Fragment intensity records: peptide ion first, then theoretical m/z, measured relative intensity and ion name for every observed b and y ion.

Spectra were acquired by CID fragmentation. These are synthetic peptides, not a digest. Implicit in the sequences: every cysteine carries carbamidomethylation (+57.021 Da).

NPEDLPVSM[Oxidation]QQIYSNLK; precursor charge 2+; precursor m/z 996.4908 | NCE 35
341.1456/1 [b3]
374.2398/2 [y3]
456.1725/15 [b4]
461.2718/10 [y4]
497.2718/1 [y8^2]
569.2566/30 [b5]
624.3351/21 [y5]
666.3093/3 [b6]
712.3661/16 [y12^2]
737.4192/8 [y6]
765.3777/13 [b7]
768.9081/9 [y13^2]
826.4216/1 [y14^2]
852.4098/2 [b8]
865.4778/6 [y7]
999.4452/1 [b9]
1127.5038/2 [b10]
1140.5718/7 [y9]
1227.6038/37 [y10]
1255.5624/4 [b11]
1326.6722/4 [y11]
1368.6464/14 [b12]
1423.7250/100 [y12]
1531.7097/8 [b13]
1536.8091/11 [y13]
1618.7417/2 [b14]
1651.8359/9 [y14]
1732.7847/2 [b15]
1780.8785/1 [y15]
1845.8688/1 [b16]

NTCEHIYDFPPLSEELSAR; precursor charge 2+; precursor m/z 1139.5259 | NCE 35
333.1881/1 [y3]
376.1285/1 [b3]
446.2722/3 [y4]
501.2667/1 [y9^2]
505.1711/2 [b4]
575.3148/3 [y5]
623.3273/1 [y11^2]
639.2664/1 [b10^2]
642.2300/15 [b5]
704.3574/3 [y6]
744.3348/1 [b12^2]
755.3141/32 [b6]
762.3724/1 [y13^2]
787.8508/1 [b13^2]
791.3893/10 [y7]
852.3721/1 [b14^2]
887.4440/10 [y15^2]
904.4734/2 [y8]
918.3774/14 [b7]
951.9653/1 [y16^2]
973.4355/1 [b16^2]
1001.5262/12 [y9]
1033.4044/56 [b8]
1082.5044/5 [y18^2]
1098.5790/100 [y10]
1180.4728/40 [b9]
1245.6473/67 [y11]
1277.5255/4 [b10]
1360.6743/21 [y12]
1374.5784/1 [b11]
1487.6624/4 [b12]
1523.7377/49 [y13]
1574.6945/1 [b13]
1636.8217/11 [y14]
1703.7369/1 [b14]
1773.8806/3 [y15]
1832.7795/2 [b15]
1902.9232/1 [y16]
1945.8636/1 [b16]

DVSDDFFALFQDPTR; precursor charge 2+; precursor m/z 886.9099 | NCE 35
276.1666/1 [y2]
302.1347/1 [b3]
373.2194/19 [y3]
417.1616/4 [b4]
474.2509/2 [y8^2]
488.2463/20 [y4]
532.1885/6 [b5]
547.7851/4 [y9^2]
616.3049/70 [y5]
621.3193/5 [y10^2]
679.2570/10 [b6]
736.3463/10 [y12^2]
763.3734/62 [y6]
779.8622/100 [y13^2]
826.3254/20 [b7]
829.3965/31 [y14^2]
876.4574/20 [y7]
897.3625/6 [b8]
947.4945/38 [y8]
1010.4465/29 [b9]
1094.5629/19 [y9]
1157.5150/21 [b10]
1241.6313/18 [y10]
1285.5735/12 [b11]
1356.6583/2 [y11]
1400.6005/9 [b12]
1471.6852/3 [y12]
1558.7173/1 [y13]
1598.7009/4 [b14]